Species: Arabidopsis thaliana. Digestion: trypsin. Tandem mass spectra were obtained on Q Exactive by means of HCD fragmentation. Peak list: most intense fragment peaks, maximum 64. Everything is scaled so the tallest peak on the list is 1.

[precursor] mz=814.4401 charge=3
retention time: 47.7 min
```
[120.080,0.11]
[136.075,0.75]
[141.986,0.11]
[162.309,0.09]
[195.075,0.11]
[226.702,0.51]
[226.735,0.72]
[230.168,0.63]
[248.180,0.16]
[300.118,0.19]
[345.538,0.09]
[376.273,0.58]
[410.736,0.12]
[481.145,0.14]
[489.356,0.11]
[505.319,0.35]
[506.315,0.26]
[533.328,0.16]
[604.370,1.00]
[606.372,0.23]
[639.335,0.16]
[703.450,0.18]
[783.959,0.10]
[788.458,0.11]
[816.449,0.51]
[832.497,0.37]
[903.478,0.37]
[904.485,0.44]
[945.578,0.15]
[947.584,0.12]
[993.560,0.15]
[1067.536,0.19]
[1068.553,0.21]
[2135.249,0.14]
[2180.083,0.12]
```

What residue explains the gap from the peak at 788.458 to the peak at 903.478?
The residue mass of aspartate (D) is 115.027, which matches the gap of 115.020.

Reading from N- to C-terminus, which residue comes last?
That is lysine (K).

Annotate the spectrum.
120.080 → F immonium
136.075 → Y immonium
230.168 → whole tag
300.118 → internal PSD
376.273 → y1
505.319 → y2
533.328 → b3
604.370 → b4
703.450 → y4
788.458 → b6
832.497 → y5
903.478 → b7
945.578 → y6

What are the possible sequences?
- (tmt)-GFVAPSDYETSLIEVVEK(tmt) | 99%

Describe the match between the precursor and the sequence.
Theoretical m/z 814.4454; mass error -6.5 ppm.

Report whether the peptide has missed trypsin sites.
It has none.